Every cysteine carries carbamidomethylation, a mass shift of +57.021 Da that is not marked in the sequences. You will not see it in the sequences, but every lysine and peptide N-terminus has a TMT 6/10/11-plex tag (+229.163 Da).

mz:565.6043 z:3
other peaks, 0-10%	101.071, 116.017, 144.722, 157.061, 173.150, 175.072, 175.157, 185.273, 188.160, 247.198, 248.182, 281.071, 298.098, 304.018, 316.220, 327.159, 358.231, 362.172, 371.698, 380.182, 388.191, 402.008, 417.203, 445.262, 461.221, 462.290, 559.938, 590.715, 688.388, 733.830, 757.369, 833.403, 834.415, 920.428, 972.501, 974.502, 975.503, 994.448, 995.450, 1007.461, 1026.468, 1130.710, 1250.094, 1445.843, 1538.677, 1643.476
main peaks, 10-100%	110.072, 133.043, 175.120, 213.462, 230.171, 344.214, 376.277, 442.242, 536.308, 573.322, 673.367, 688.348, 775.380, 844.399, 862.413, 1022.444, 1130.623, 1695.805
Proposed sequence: NTQDSSCHCK, probability 0.99
Mods: only the fixed ones
Formula: C61[13C]8H113N19[15N]2O24S2
Monoisotopic mass: 1693.7918 Da
Intensity explained: 66%
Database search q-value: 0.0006
From protein: Oxysterol-binding protein-related protein 7 (OSBPL7, Q9BZF2)
Location: 661-670
Organism: Homo sapiens
Order not fixed by the main ion series: none
Explained peaks: 536.308 y2; 110.072 H immonium; 673.367 y3; 688.348 b4; 376.277 y1; 230.171 intact tag; 133.043 C(cam) immonium; 344.214 b1; 862.413 b6; 775.380 b5; 1022.444 b7; 844.399 b6-H2O; 573.322 b3; 445.262 b2; 1007.461 y6; 298.098 int(CH); 157.061 int(SS-H2O); 417.203 y4(2+); 994.448 a7; 834.415 a6; 833.403 y4; 101.071 Q immonium; 175.072 int(SS); 757.369 b5-H2O; 316.220 a1; 920.428 y5

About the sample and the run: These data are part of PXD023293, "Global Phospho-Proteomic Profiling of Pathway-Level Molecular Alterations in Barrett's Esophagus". The material is from Homo sapiens. Conditions of this sample: material: esophageal biopsy; multiplexed: Barrett's esophagus, paired adjacent normal and non-Barrett's control biopsies. The proteins were cleaved with trypsin. The instrument was Q Exactive HF-X. Fragments with a clear isotope pattern were recalculated as singly charged ions.